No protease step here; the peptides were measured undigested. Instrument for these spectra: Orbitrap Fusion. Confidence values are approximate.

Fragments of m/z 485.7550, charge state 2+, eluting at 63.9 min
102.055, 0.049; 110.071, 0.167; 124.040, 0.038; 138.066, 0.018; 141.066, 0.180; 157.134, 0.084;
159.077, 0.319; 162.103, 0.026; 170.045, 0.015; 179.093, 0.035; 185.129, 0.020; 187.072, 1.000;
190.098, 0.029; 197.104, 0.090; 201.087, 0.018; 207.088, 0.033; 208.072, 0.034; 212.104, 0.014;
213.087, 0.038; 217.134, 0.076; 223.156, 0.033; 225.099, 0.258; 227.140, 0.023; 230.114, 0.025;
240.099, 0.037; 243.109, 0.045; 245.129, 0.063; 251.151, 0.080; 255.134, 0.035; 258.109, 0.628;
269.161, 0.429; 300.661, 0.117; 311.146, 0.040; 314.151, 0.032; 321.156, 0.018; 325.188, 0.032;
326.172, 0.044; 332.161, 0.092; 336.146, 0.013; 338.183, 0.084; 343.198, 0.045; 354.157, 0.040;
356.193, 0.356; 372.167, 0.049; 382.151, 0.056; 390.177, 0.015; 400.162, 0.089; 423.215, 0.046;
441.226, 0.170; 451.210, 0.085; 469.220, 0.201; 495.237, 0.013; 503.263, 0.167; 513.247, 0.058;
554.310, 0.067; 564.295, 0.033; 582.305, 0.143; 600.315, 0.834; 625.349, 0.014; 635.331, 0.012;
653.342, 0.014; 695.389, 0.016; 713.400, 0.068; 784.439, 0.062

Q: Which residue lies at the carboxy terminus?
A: L/I, leucine or isoleucine.

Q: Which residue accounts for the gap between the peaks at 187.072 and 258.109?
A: The residue mass of alanine (A) is 71.037, which matches the gap of 71.037.

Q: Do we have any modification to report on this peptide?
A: No, none.

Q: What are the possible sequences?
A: GEALPFSHL
Probability correct: 99%

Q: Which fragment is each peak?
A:
269.161,y2+
356.193,y3+
503.263,y4+
600.315,y5+
300.661,y5++
713.400,y6+
784.439,y7+
187.072,b2+
258.109,b3+
251.151,y2-H2O+
338.183,y3-H2O+
582.305,y5-H2O+
695.389,y6-H2O+
240.099,b3-H2O+
159.077,a2+
230.114,a3+
157.134,int. AL-CO
185.129,int. AL
197.104,int. SH-CO
201.087,int. EA
207.088,int. SH-H2O
217.134,int. PF-CO
225.099,int. SH
245.129,int. PF
314.151,int. PFS-H2O
332.161,int. PFS
354.157,int. FSH-H2O
372.167,int. FSH
469.220,int. PFSH
102.055,immonium E
110.071,immonium H

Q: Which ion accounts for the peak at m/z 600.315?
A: The signal at m/z 600.315 is annotated y5+: the last 5 residues (PFSHL), charge 1+.

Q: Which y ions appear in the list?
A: y2, y3, y4, y5, y6 and y7.

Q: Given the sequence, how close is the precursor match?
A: The error is +3.6 ppm relative to the theoretical m/z of 485.7533.